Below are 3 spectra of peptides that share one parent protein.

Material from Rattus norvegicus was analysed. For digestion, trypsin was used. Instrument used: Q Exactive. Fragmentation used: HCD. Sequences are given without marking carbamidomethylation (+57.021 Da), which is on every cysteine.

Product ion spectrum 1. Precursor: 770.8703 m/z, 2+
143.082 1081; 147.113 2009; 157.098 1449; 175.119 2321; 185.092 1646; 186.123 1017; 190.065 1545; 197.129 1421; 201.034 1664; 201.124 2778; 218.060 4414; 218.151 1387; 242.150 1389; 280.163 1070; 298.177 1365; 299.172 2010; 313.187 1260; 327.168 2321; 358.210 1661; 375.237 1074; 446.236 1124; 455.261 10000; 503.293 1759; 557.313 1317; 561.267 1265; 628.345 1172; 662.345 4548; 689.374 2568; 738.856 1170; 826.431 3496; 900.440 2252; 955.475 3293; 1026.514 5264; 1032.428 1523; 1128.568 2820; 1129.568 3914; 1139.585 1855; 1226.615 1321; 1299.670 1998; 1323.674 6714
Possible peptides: {"GCPSLAEHWQSIR": "high, 99%"}
Fragment annotation: 1323.674 is y11 | 1026.514 is y8 | 662.345 is y11++ | 218.060 is b2 | 826.431 is y6 | 955.475 is y7 | 201.124 is int SL | 689.374 is y5 | 175.119 is y1 | 1139.585 is y9 | 503.293 is y4 | 358.210 is y3-NH3 | 185.092 is int PS | 190.065 is a2 | 157.098 is int PS-CO | 298.177 is int PSL | 1226.615 is y10 | 375.237 is y3 | 280.163 is int PSL-H2O

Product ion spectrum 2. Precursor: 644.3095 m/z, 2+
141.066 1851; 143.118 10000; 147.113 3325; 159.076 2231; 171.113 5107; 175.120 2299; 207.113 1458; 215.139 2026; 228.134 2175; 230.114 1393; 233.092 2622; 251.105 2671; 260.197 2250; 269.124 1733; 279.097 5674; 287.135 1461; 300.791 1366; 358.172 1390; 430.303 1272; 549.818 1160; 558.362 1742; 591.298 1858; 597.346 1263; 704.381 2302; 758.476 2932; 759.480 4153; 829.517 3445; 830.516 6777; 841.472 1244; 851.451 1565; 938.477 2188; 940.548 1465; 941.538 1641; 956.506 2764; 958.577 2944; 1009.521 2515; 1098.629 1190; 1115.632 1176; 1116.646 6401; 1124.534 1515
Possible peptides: {"YDASFITDEVK": "high, 99%"}
Fragment annotation: 279.097 is b2 | 147.113 is y1 | 251.105 is a2 | 1009.521 is y9 | 704.381 is y6 | 938.477 is y8 | 591.298 is y5 | 851.451 is y7 | 1124.534 is y10
Another precursor seems to contribute: AVGTQALSGAGLLK (2+), giving 171.113 is b2 | 228.134 is b3 | 260.197 is y2 | 430.303 is y4 | 558.362 is y6 | 758.476 is y8 | 829.517 is y9 | 1115.632 is y12

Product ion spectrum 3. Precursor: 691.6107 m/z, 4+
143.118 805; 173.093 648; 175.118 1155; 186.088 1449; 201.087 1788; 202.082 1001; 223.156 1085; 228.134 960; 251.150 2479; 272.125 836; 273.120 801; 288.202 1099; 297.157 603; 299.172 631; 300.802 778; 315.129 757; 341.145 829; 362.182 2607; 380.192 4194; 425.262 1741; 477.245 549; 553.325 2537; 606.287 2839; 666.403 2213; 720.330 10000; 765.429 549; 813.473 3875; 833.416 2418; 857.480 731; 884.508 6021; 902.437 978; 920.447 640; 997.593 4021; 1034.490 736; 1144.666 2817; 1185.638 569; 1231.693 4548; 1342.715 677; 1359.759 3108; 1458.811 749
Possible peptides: {"HLEPENLSNAEAVQSFLAFIQHLR": "high, 99%"}
Fragment annotation: 720.330 is b6 | 884.508 is y7 | 1231.693 is y10 | 380.192 is b3 | 997.593 is y8 | 813.473 is y6 | 1359.759 is y11 | 606.287 is b5 | 1144.666 is y9 | 362.182 is b3-H2O | 553.325 is y4 | 251.150 is b2 | 833.416 is b7 | 666.403 is y5 | 201.087 is int AE | 425.262 is y3 | 186.088 is int NA | 175.118 is y1 | 288.202 is y2 | 223.156 is a2 | 202.082 is int SN | 902.437 is b8-H2O | 228.134 is int NL | 272.125 is int AEA | 341.145 is int PEN | 273.120 is int SNA | 315.129 is int NAE | 1458.811 is y12 | 1034.490 is b9 | 1342.715 is y11-NH3 | 173.093 is int AE-CO | 920.447 is b8 | 299.172 is int AVQ | 477.245 is b4 | 765.429 is y13++

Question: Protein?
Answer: Microsomal triglyceride transfer protein large subunit (Mttp, D4A1W8).

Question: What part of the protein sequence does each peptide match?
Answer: GCPSLAEHWQSIR (300-312), HLEPENLSNAEAVQSFLAFIQHLR (314-337), YDASFITDEVK (511-521).

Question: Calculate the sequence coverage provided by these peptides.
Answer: Out of 896 residues, 48; that is 5%.